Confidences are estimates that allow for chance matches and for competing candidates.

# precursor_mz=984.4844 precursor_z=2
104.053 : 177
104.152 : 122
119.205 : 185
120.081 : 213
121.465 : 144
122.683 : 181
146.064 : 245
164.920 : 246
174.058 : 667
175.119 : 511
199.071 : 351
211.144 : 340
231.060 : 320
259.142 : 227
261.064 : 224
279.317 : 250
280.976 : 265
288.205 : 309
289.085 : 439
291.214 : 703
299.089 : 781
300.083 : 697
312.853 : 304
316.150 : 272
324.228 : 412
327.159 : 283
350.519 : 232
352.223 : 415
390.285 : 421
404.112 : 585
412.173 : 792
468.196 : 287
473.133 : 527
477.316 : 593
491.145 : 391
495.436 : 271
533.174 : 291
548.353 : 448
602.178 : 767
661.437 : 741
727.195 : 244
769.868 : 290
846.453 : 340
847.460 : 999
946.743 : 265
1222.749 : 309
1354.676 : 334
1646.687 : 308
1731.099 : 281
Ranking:
1. [+42.0106]-MDDSEVESTASILASVK[+144.1021] - confident
Modified residues: acetylation on the N-terminus and an iTRAQ 4-plex tag on K17
Elemental formula: C79[13C]3H138N19[15N]O33S
Share of listed intensity explained: 37%
Residues whose order the peaks leave open: E5-I12
Fragment assignments: 602.178 is b5-H2O; 661.437 is y5; 291.214 is y1; 174.058 is b1; 477.316 is y3; 404.112 is b3; 473.133 is b4-H2O; 548.353 is y4; 289.085 is b2; 390.285 is y2; 491.145 is b4; 316.150 is internal SEV; 146.064 is a1; 104.053 is immonium M

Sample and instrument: Material from Mus musculus was analysed. Sample details: material: sperm; itraq mix: Cmtm4 knockout and wild type. Digested with trypsin. Data acquired on Q Exactive.